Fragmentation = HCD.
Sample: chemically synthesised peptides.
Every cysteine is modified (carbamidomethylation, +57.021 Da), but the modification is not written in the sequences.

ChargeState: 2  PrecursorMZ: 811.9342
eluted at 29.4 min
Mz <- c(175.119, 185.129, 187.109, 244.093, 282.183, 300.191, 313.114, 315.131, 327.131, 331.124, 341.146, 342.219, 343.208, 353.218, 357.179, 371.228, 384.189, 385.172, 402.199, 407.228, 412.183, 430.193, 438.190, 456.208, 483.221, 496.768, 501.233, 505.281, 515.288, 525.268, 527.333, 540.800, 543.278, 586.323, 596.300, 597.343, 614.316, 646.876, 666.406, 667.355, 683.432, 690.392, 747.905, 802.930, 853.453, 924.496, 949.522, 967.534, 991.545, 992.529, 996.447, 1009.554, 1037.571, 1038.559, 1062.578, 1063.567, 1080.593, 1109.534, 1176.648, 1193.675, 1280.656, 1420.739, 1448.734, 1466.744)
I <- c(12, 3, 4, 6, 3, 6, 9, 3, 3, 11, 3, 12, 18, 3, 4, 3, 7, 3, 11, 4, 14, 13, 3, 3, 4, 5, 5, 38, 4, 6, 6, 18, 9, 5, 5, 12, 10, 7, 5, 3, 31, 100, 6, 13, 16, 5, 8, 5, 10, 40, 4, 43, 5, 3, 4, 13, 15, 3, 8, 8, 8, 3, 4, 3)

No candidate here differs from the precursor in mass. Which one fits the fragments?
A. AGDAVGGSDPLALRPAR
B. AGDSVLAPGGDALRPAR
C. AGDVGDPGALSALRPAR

Candidate B, AGDSVLAPGGDALRPAR. Matched b and y ions per candidate: 9 for A, 18 for B and 8 for C.

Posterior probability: 99%
Peak annotations: 690.392 y14++, 1009.554 y10, 992.529 y10-NH3, 505.281 y10++, 683.432 y6, 540.800 y11++, 343.208 y3, 1080.593 y11, 412.183 b5-H2O, 1063.567 y11-NH3, 430.193 b5, 802.930 parent-H2O++, 597.343 y12++, 175.119 y1, 402.199 a5, 331.124 b4, 614.316 b7, 991.545 y10-H2O, 543.278 b6, 313.114 b4-H2O, 1280.656 b14, 1176.648 y12-NH3, 1193.675 y12, 646.876 y13++, 525.268 b6-H2O, 244.093 b3, 747.905 y15++, 300.191 internal-SVL, 586.323 a7, 496.768 y10-NH3++, 596.300 b7-H2O, 666.406 y6-NH3, 357.179 internal-GDAL, 1062.578 y11-H2O, 187.109 internal-SV, 327.131 internal-PGGD, 282.183 internal-LAP, 371.228 internal-SVLA, 185.129 internal-LA